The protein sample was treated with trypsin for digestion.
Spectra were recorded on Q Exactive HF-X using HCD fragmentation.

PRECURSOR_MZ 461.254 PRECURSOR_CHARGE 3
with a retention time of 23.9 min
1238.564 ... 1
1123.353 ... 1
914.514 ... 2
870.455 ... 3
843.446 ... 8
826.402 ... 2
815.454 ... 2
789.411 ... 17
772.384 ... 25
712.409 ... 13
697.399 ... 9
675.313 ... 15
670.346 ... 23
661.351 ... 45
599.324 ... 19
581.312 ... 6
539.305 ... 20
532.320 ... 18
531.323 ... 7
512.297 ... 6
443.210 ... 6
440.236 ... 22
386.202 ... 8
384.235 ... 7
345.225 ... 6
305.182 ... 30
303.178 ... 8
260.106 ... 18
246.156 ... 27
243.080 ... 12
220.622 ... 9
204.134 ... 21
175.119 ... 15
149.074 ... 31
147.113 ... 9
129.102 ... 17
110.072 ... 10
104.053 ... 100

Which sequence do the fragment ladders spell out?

With a charge of 3+, the precursor at m/z 461.254 amounts to 1380.740 Da as a neutral molecule.

y fragments, read from the C-terminus, starting with one water and one proton (19.018):
y1 175.119: +156.101 = R
y2 303.178: +128.059 = Q
y3 440.236: +137.058 = H
y4 539.305: +99.069 = V
y5 670.346: +131.041 = M
y7 870.455: +200.109 = a gap that fits L/I + S, or T + V (order open)
The gap from the last y ion to the whole peptide (MH+) is 511.29, which corresponds to an unread stretch

b ladder (N-terminus first), start = proton (1.007):
b ion 384.235: +383.228 = an unread stretch
b ion 512.297: +128.062 = Q
b ion 599.324: +87.027 = S
b ion 712.409: +113.085 = L/I
b ion 843.446: +131.037 = M

So far the sequence reads <gap 383.228>QSLMVHQR, with masses in place of the unread parts. Each L may be isoleucine.

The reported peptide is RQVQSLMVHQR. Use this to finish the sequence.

383.228: RQV, 383.228 by calculation
Peptide mass: 1380.741 Da (calculated).

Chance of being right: 99%
Peak identities: 175.119 y1+; 303.178 y2+; 440.236 y3+; 220.622 y3++; 539.305 y4+; 670.346 y5+; 870.455 y7+; 384.235 b3+; 512.297 b4+; 599.324 b5+; 712.409 b6+; 843.446 b7+; 581.312 b5-H2O+; 815.454 a7+; 104.053 immonium M; 110.072 immonium H